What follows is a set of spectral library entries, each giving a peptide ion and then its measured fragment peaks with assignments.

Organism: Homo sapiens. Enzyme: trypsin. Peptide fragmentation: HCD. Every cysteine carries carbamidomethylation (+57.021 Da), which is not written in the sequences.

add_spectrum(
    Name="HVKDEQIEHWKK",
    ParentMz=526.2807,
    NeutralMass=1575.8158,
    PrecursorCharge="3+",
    peakList=[(110.072, 1000, "immonium H"), (129.102, 674, "y1-H2O"), (130.087, 278, "y1-NH3"), (136.075, 33), (138.066, 57), (147.113, 312, "y1"), (159.092, 158, "immonium W"), (164.118, 68), (170.060, 33), (175.119, 36), (187.144, 102), (209.140, 497, "a2"), (212.139, 35), (215.140, 25), (226.120, 42), (237.135, 355, "b2"), (244.129, 30, "internal-KD"), (249.098, 35, "internal-EH-H2O"), (253.094, 51), (257.196, 26, "y2-H2O"), (258.145, 38), (267.108, 64, "internal-EH"), (275.207, 102, "y2"), (296.151, 42, "b5-H2O++"), (298.155, 120), (315.182, 99, "internal-WK"), (323.172, 46), (324.145, 103, "internal-HW"), (341.182, 31), (372.230, 49), (380.193, 39, "internal-IEH"), (452.242, 46, "internal-HWK"), (453.188, 57, "internal-EHW"), (461.289, 110, "y3"), (469.277, 200), (476.259, 34, "y7-NH3++"), (480.257, 37, "b4"), (493.764, 25), (554.341, 116), (581.285, 30, "internal-EHWK"), (582.337, 461), (591.287, 108, "b5-H2O"), (598.349, 94, "y4"), (609.298, 36, "b5"), (670.845, 31, "y10++"), (679.391, 37), (699.363, 92), (709.379, 44, "y5-H2O"), (727.390, 130, "y5"), (737.359, 82, "b6"), (798.345, 28), (838.330, 59), (840.476, 86, "y6"), (850.436, 36, "b7"), (880.416, 56), (904.500, 59), (951.484, 36, "a8"), (962.458, 26, "b8-NH3"), (979.488, 71, "b8"), (980.479, 40), (1066.509, 57), (1117.540, 24), (1194.577, 27, "y9-H2O"), (1212.602, 46, "y9")]
)
Confidence: 99%

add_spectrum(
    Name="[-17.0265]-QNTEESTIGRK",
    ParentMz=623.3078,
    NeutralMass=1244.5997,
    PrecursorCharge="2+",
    peakList=[(110.071, 178), (112.075, 161), (115.086, 81), (129.102, 717, "y1-H2O"), (130.086, 169, "y1-NH3"), (136.075, 173), (147.113, 267, "y1"), (157.097, 76), (158.092, 96), (175.119, 333), (187.071, 89), (201.086, 73), (213.087, 151, "internal-TE-H2O"), (218.150, 80), (226.082, 117, "b2"), (228.170, 115), (231.097, 186, "internal-TE"), (232.140, 81), (240.134, 121), (241.081, 90, "internal-EE-H2O"), (256.165, 88), (258.144, 115), (259.091, 114, "internal-EE"), (272.124, 96), (272.171, 92), (276.155, 81), (281.123, 119), (286.138, 118), (299.134, 137, "a3"), (300.118, 72), (309.119, 289, "b3-H2O"), (310.175, 262), (314.134, 183), (327.129, 378, "b3"), (338.182, 406), (360.139, 91, "internal-TEE"), (360.234, 423, "y3"), (411.149, 108), (438.160, 315, "b4-H2O"), (448.230, 89), (456.171, 147, "b4"), (460.243, 77, "y8++"), (473.318, 232, "y4"), (476.224, 115), (525.239, 186), (533.302, 184), (574.279, 92), (574.366, 331, "y5"), (585.212, 73, "b5"), (614.296, 182, "prec-H2O++"), (638.288, 89), (661.398, 1000, "y6"), (662.346, 125), (767.333, 94), (768.335, 125), (772.431, 200, "y7-H2O"), (790.440, 675, "y7"), (816.447, 79), (844.437, 197), (860.411, 91), (901.471, 107, "y8-H2O"), (905.385, 86), (906.376, 110), (919.482, 189, "y8")]
)
Confidence: 99%

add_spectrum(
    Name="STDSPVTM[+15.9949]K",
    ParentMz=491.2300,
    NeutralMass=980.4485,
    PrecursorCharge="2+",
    peakList=[(113.309, 53), (116.070, 510), (129.102, 69, "y1-H2O"), (129.222, 50), (130.757, 53), (143.081, 485), (143.091, 55), (147.113, 88, "y1"), (155.358, 53), (161.092, 640, "a2"), (167.721, 56), (171.076, 344, "b2-H2O"), (189.087, 779, "b2"), (199.059, 109), (203.066, 83, "internal-DS"), (239.161, 79), (286.103, 345, "b3-H2O"), (294.148, 174, "y2"), (296.161, 126, "y5++"), (316.109, 71), (317.602, 70), (369.832, 76), (395.194, 406, "y3"), (414.515, 82), (482.725, 103), (494.260, 88, "y4"), (527.314, 563, "y5-CH4SO"), (591.314, 852, "y5"), (614.351, 188, "y6-CH4SO"), (678.349, 564, "y6"), (729.374, 649, "y7-CH4SO"), (775.369, 141, "y7-H2O"), (793.373, 1000, "y7"), (794.386, 153)]
)
Confidence: 99%

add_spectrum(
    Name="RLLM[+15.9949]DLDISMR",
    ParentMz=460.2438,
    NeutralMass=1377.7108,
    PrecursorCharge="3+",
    peakList=[(110.072, 118), (120.081, 73), (129.103, 73), (136.076, 165), (147.113, 47), (158.093, 36, "y1-NH3"), (169.134, 28), (175.120, 153, "y1"), (187.145, 48), (191.085, 30, "internal-SM-CO"), (199.109, 29), (199.181, 82, "internal-LL-CO"), (201.124, 161, "internal-IS"), (217.136, 56), (219.081, 29, "internal-SM"), (221.103, 28), (227.103, 28), (227.176, 32, "internal-LL"), (229.119, 66, "internal-DL"), (249.099, 35), (263.070, 66, "internal-M[+15.9949]D"), (265.661, 144, "b4++"), (267.110, 30), (270.194, 67, "b2"), (289.133, 62, "y2-NH3"), (291.175, 102), (306.160, 74, "y2"), (323.174, 71, "b5++"), (355.283, 69, "a3"), (358.235, 27), (363.225, 32), (368.221, 29), (376.164, 75, "y3-NH3"), (377.223, 40), (383.278, 410, "b3"), (393.193, 495, "y3"), (397.165, 26), (405.229, 29), (436.742, 30), (444.758, 202), (466.315, 27, "b4-CH4SO"), (489.265, 40), (500.247, 38), (506.277, 541, "y4"), (508.277, 35), (530.314, 162, "b4"), (544.783, 44), (557.808, 44), (571.805, 67), (573.358, 34), (576.781, 40), (581.343, 373, "b5-CH4SO"), (603.296, 55, "y5-H2O"), (604.288, 44), (613.324, 32), (621.305, 1000, "y5"), (645.341, 986, "b5"), (734.390, 51, "y6"), (758.432, 46, "b6"), (809.454, 111, "b7-CH4SO"), (849.417, 61, "y7"), (861.451, 29), (873.451, 199, "b7"), (1105.575, 38)]
)
Confidence: 99%

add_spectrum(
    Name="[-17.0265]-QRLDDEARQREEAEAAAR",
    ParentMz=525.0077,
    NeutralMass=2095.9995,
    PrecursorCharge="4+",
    peakList=[(112.087, 80, "immonium R-NH3"), (116.070, 63), (129.102, 78), (158.092, 86, "y1-NH3"), (175.119, 345, "y1"), (201.087, 68, "internal-EA"), (209.092, 117), (229.129, 63, "y2-NH3"), (246.156, 92, "y2"), (268.140, 123, "b2"), (317.193, 156, "y3"), (388.229, 332, "y4"), (408.547, 67), (417.878, 86, "b10+++"), (453.235, 1000, "y12+++"), (484.233, 53, "b8++"), (490.577, 86), (496.249, 934, "b4"), (499.262, 71, "y5-H2O"), (503.907, 104, "b12+++"), (510.750, 62), (514.504, 67), (514.755, 66), (517.272, 228, "y5"), (520.755, 60, "prec-NH3++++"), (521.005, 141, "prec-NH3++++ 13C"), (521.253, 81, "prec-NH3++++ 13C2"), (527.586, 62, "b13+++"), (534.591, 301, "y14+++"), (557.277, 71), (565.781, 95, "y10++"), (570.597, 60, "b14+++"), (570.932, 128), (572.934, 108, "y15+++"), (573.268, 197, "y15+++ 13C"), (576.597, 74), (588.310, 190, "y6"), (594.277, 81, "b15+++"), (594.611, 145, "b15+++ 13C"), (604.625, 62), (608.625, 59), (610.629, 374, "y16+++"), (611.276, 691, "b5"), (617.800, 101, "b10-NH3++"), (617.956, 202, "b16+++"), (635.822, 61), (641.637, 96, "b17+++"), (647.641, 56), (647.976, 108), (668.321, 76), (670.839, 101, "y12-NH3++"), (682.320, 120, "b11-NH3++"), (682.820, 128, "b11-NH3++ 13C"), (694.333, 92), (717.352, 70, "y7"), (733.344, 55), (740.318, 228, "b6"), (746.841, 225, "b12-NH3++"), (782.360, 96, "b13-NH3++"), (792.355, 65), (846.396, 91, "y8"), (846.884, 55, "b14-NH3++"), (847.386, 98, "b14-NH3++ 13C"), (891.414, 62)]
)
Confidence: 99%